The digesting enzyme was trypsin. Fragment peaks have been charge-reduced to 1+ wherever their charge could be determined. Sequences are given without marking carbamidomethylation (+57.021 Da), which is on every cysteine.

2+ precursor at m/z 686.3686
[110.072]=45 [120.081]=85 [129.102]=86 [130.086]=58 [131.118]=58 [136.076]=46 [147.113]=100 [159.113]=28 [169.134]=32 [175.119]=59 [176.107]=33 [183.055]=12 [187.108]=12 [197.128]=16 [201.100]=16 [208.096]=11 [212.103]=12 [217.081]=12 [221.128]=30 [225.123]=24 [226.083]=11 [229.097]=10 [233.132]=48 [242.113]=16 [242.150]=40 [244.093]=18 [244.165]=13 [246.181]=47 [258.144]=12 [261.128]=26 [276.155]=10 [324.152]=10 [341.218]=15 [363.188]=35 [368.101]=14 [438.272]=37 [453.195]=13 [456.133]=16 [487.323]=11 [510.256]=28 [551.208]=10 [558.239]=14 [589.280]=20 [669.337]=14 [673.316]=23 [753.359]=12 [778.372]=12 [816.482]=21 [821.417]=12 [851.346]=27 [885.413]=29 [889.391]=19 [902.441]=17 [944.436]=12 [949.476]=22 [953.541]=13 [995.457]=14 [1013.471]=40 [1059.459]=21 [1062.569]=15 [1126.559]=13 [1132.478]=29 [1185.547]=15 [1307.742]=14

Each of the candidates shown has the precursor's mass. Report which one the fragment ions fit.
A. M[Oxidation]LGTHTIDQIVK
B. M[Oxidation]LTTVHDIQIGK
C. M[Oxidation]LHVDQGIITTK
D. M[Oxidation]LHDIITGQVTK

A
How many b and y ions does each candidate match? 9 for A, 2 for B, 2 for C and 2 for D.

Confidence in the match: secure, 99%
Annotated peaks:
| m/z | ion |
|---|---|
| 110.07 | imm H |
| 129.10 | y1-H2O+ |
| 130.09 | y1-NH3+ |
| 147.11 | y1+ |
| 197.13 | b2-CH4SO+ |
| 233.13 | a2+ |
| 246.18 | y2+ |
| 261.13 | b2+ |
| 341.22 | int. QIV |
| 487.32 | y4+ |
| 816.48 | y7+ |
| 821.42 | b8-CH4SO+ |
| 885.41 | b8+ |
| 949.48 | b9-CH4SO+ |
| 953.54 | y8+ |
| 995.46 | b9-H2O+ |
| 1013.47 | b9+ |
| 1126.56 | b10+ |